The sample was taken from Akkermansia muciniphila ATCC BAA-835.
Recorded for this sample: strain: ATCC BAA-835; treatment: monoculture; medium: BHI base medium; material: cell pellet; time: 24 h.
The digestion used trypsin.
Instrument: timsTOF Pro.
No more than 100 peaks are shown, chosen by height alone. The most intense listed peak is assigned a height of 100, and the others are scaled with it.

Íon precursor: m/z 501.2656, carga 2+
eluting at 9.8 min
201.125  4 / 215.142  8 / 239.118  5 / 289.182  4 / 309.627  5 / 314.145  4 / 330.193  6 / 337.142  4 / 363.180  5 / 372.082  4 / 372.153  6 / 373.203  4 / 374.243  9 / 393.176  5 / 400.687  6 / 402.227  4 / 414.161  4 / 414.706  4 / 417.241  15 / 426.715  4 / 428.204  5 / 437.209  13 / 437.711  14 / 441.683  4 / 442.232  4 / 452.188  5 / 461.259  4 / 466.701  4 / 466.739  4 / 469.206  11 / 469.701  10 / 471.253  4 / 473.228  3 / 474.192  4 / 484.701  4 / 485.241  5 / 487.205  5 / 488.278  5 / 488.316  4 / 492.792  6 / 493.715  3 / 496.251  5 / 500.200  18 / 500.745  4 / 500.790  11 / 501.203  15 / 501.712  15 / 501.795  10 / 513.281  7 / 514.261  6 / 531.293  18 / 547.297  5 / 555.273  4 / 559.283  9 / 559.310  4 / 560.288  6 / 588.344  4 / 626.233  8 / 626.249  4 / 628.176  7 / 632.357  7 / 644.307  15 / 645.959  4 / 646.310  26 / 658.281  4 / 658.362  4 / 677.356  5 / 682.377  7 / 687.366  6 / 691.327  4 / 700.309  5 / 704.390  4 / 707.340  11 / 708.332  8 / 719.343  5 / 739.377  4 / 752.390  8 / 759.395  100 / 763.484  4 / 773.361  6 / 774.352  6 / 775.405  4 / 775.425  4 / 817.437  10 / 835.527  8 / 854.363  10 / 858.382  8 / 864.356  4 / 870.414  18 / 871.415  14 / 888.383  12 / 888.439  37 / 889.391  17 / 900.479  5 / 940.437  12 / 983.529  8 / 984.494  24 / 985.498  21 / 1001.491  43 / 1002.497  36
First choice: IELDNQAAK [near certain, 99%]
Modified residues: none; Elemental formula: C42H72N12O16; Mass error: -2.3 ppm; Matched intensity: 28%; Bond coverage: 6 of 8; Measured neutral mass: 1000.517 Da
Labelled peaks:
201.125  y2-NH3+
215.142  a2+
289.182  y3+
314.145  internal NQA
417.241  y4+
471.253  b4+
514.261  y5-NH3+
531.293  y5+
646.310  y6+
759.395  y7+
870.414  y8-H2O+
871.415  y8-H2O+ 13C
888.439  y8+